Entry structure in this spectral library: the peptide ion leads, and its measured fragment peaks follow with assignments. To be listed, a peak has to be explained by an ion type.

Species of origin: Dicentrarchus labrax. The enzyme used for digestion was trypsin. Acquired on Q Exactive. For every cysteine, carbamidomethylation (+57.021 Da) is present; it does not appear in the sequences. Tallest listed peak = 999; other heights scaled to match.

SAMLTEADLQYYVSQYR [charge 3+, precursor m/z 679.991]
158.092 56 y_1-17
159.076 171 b_2
175.119 189 y_1
197.128 55 internal LT-18
203.102 80 internal TE-28
215.139 56 internal LT
216.098 60 internal SQ
217.137 86 internal ML-28
231.097 141 internal TE
242.150 106 internal LQ
245.131 47 internal ML
290.116 357 b_3
298.103 46 internal EAD-18
299.139 155 internal YY-28
302.134 73 internal TEA
316.114 61 internal EAD
321.155 118 y_2-17
327.133 86 internal YY
338.182 163 y_2
375.205 47 a_4
403.200 85 b_4
417.161 255 internal TEAD
449.212 45 y_3-17
466.241 140 y_3
486.238 68 b_5-18
504.248 71 b_5
536.245 67 y_4-17
553.272 999 y_4
615.281 97 b_6-18
633.289 53 b_6
652.340 940 y_5
686.316 48 b_7-18
801.342 79 b_8-18
815.403 986 y_6
819.354 176 b_8
914.431 50 b_9-18
960.461 43 y_7-18
978.467 979 y_7
1060.494 45 b_10
1089.499 108 y_8-17
1106.526 266 y_8
1219.607 75 y_9
1334.639 81 y_10
1405.682 45 y_11
Reliability: confident

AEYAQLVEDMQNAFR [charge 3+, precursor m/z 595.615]
136.076 999 immonium Y
173.092 537 a_2
175.119 886 y_1
201.087 605 b_2
305.160 229 y_2-17
322.187 384 y_2
363.166 574 internal YAQ
364.149 382 b_3
393.224 317 y_3
435.186 235 b_4
490.241 263 y_4-17
507.266 944 y_4
618.301 174 y_5-17
635.325 908 y_5
676.331 387 b_6
766.366 541 y_6
881.392 624 y_7
993.414 219 y_8-17
1010.439 964 y_8
1109.505 234 y_9
Reliability: confident